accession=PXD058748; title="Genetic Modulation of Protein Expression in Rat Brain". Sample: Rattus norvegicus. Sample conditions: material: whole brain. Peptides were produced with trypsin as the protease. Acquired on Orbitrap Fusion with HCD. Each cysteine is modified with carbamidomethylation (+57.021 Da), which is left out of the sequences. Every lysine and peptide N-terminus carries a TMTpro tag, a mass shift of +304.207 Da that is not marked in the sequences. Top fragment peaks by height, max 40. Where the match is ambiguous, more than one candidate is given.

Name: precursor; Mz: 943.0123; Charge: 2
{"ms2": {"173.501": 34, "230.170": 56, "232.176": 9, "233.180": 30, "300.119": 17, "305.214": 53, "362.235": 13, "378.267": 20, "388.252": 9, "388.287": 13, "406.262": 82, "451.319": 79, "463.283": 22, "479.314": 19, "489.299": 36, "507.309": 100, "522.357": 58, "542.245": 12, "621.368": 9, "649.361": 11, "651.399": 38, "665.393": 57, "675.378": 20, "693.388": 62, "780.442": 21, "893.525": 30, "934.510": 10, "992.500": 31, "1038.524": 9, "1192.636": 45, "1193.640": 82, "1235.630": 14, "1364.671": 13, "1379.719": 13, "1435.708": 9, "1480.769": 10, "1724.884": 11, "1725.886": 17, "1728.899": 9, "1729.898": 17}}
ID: TTWPSDLEEAK
Chance of being right: 99%
Runners-up: none in contention
Explained intensity: 65%
Neutral mass: 1884.010 Da
Interpreted peaks:
internal PSD	300.12
whole tag	305.21
a1	378.27
b1	406.26
y1	451.32
a2	479.31
b2-H2O	489.30
b2	507.31
y2	522.36
internal PSDLE	542.25
y3	651.40
a3	665.39
b3-H2O	675.38
b3	693.39
y4	780.44
y5	893.53
b6	992.50
y8	1192.64